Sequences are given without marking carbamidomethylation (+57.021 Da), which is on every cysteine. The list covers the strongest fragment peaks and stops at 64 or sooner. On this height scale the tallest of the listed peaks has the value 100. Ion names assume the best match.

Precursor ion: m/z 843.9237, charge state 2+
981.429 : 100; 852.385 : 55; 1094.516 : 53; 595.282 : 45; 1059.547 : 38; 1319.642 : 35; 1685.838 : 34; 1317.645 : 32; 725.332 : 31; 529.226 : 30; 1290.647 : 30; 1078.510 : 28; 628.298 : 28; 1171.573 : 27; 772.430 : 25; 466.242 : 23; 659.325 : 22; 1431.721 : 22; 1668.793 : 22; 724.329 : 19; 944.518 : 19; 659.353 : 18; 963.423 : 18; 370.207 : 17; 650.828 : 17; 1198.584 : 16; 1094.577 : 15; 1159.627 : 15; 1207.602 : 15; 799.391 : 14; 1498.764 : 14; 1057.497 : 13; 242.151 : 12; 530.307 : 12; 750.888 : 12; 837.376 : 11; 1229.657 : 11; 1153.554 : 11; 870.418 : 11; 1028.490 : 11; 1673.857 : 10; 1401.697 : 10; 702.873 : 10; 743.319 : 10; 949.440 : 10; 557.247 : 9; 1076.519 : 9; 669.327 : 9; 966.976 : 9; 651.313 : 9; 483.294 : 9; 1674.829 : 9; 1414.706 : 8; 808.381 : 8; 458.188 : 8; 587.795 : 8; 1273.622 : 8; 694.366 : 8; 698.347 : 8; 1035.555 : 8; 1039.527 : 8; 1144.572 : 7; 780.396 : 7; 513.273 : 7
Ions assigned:
| m/z | ion |
|---|---|
| 1059.55 | y9 |
| 529.23 | b6 |
| 628.30 | b7 |
| 772.43 | y6 |
| 944.52 | y8 |
| 659.35 | y5 |
| 799.39 | y15-H2O^2+ |
| 530.31 | y4 |
| 750.89 | y14^2+ |
| 1229.66 | y11 |
| 1028.49 | b11 |
| 1401.70 | y13 |
| 743.32 | b8 |
| 458.19 | b5 |
| 513.27 | y4-NH3 |
Call: ADVGDAVDTALEQLNR - high
Modifications: none | Molecular formula: C69H115N21O28 | Calculated mass: 1685.8220 Da | Explained intensity: 21% | Bond coverage: 9 of 15 | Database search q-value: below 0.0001 | Precursor neutral mass: 1685.833 Da

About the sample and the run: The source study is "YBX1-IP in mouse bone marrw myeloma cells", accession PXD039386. The material is from Mus musculus. Sample conditions: material: bone marrow myeloma cells; treatment: immunoprecipitation with anti-YBX1 antibody; extract: YBX1 immunoprecipitate, in-gel trypsin digest. The digesting enzyme was trypsin. Which instrument and fragmentation? Q Exactive HF and CID.